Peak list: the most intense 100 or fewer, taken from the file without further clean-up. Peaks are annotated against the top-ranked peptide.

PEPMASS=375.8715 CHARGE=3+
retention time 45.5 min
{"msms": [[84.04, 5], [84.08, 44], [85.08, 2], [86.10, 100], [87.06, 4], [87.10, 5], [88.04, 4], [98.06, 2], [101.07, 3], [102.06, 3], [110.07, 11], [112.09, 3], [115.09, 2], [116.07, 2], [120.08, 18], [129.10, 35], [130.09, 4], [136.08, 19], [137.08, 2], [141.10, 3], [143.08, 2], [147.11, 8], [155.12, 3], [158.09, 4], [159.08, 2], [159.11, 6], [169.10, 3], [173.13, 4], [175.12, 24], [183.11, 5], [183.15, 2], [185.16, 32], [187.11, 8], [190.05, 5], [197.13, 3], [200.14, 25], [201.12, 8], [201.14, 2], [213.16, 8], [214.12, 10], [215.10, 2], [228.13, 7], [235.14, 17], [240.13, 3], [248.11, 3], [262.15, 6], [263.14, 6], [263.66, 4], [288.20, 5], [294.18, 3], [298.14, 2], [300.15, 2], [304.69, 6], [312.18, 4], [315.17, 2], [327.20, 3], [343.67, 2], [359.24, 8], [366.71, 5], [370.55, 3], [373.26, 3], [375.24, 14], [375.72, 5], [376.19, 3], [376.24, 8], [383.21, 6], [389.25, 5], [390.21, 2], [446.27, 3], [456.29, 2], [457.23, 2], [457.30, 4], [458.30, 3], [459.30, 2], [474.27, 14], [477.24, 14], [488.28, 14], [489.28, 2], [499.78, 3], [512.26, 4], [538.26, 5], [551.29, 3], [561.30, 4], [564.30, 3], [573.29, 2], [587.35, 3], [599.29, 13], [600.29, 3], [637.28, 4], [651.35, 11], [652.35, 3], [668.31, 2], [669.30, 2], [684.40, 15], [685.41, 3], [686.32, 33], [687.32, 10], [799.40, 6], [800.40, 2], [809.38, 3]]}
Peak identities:
175.12: y1 +R
312.18: y2 +H
383.21: y3 +A
512.26: y4 +E
599.29: y5 +S
300.15: y5++
686.32: y6 +S
343.67: y6++
799.40: y7 +L
457.23: y8++ +N
213.16: b2 +IV
327.20: b3 +N
158.09: y1-NH3
668.31: y6-H2O
669.30: y6-NH3
185.16: a2
315.17: int(NLS)
84.04: E-H2O immonium
86.10: L/I immonium
87.06: N immonium
102.06: E immonium
110.07: H immonium
112.09: R-NH3 immonium
87.10: L/I immonium M+1
600.29: y5 M+1
687.32: y6 M+1
800.40: y7 M+1
Call: IVNLSSEAHR (confident, 99%)
Matched intensity: 38%; Cleavages seen: 8 of 9; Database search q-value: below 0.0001; Precursor neutral mass: 1124.593 Da; Residues whose order the peaks leave open: I1-V2

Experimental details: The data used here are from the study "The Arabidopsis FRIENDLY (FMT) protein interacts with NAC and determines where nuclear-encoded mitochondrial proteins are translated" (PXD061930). The sample was sourced from Arabidopsis thaliana. Conditions of this sample: material: seedlings; time: 8 days growth, 6 h biotin labelling; medium: liquid medium; extract: streptavidin-purified biotinylated proteins, on-bead trypsin digest. The peptides come from proteins digested with trypsin. The data come from Q Exactive Plus.